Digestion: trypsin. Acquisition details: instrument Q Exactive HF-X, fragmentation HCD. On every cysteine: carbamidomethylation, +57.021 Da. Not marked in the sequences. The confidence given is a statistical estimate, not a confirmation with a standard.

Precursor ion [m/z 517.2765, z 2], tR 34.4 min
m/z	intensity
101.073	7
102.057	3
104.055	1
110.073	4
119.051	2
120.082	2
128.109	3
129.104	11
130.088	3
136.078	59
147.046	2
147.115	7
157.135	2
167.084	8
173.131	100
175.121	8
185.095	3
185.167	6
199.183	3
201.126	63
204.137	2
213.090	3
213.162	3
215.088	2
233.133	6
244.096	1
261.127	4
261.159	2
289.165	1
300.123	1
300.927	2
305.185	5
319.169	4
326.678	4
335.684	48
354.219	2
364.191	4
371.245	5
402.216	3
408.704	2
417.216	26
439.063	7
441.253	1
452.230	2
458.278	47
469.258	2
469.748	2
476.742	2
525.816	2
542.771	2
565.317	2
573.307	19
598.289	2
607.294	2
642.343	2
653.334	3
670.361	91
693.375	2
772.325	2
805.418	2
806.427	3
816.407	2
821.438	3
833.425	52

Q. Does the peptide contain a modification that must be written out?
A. The answer is no.

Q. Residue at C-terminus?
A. That is arginine (R).

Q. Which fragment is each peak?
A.
  175.121 y(1)
  371.245 y(3)
  458.278 y(4)
  573.307 y(5)
  670.361 y(6)
  335.684 y(6)²⁺
  833.425 y(7)
  417.216 y(7)²⁺
  201.126 b(2)
  364.191 b(3)
  354.219 y(3)-NH3
  441.253 y(4)-NH3
  653.334 y(6)-NH3
  326.678 y(6)-H2O²⁺
  816.407 y(7)-NH3
  408.704 y(7)-NH3²⁺
  173.131 a(2)
  167.084 int. SP-H2O
  185.095 int. SP
  213.090 int. PD
  233.133 int. YP-CO
  261.127 int. YP
  300.123 int. PDS
  136.078 imm. Y

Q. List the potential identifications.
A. TVYPDSPVR
Estimated probability: 99%
Probable co-eluting peptide: IVQQIYGGR, charge 2, m/z 517.30; its peaks: b(2) 213.162, y(3) 289.165, y(4) 452.230, y(5) 565.317, y(6) 693.375, y(7) 821.438